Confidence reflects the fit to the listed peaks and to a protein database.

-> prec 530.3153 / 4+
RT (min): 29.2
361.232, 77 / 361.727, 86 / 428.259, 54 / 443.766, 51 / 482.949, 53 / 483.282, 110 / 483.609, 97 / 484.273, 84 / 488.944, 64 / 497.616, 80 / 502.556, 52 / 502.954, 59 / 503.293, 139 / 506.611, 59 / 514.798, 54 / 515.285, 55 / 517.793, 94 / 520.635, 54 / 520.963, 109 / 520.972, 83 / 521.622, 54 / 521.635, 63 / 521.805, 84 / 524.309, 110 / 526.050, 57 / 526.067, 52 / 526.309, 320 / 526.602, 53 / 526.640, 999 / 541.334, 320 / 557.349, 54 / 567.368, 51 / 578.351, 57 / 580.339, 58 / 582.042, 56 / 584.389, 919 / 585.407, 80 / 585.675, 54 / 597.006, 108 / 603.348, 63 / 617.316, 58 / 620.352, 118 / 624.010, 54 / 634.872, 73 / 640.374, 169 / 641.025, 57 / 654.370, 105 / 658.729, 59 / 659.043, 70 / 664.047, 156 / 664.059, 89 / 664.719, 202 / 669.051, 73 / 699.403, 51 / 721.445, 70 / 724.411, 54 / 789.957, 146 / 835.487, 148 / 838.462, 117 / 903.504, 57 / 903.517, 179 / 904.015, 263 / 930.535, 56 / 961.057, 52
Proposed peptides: {"KALLDMRTLLQNHPRAKL": 0.99}
Elemental formula: C93H164N30O24S
Mass error: +3.1 ppm
Explained intensity: 53%
Bond coverage: 10 of 17
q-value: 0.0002
Taxon: Mus musculus
Order not fixed by the main ion series: L4-D5, M6-L9, P14-A16, K17-L18
Labelled peaks: y13+++ (526.64) | y5 (584.39) | b5 (541.33) | y15++ M+1 (904.02) | y15++ (903.52) | y16+++ (640.37) | y17+++ (664.05) | y7 (835.49) | b16+++ (620.35) | y14-NH3++ (838.46) | b5-NH3 (524.31) | b6-H2O (654.37) | b9++ (521.81) | y6++ (361.23) | y6 (721.45) | precursor-NH3++++ (526.05) | b10++ (578.35) | y5-NH3 (567.37) | b12++ (699.40)

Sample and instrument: This one is from Mus musculus. Recorded for this sample: material: kidney; extract: endogenous peptide extract. The experiment did not involve protease digestion of the sample. MS/MS acquired on timsTOF HT.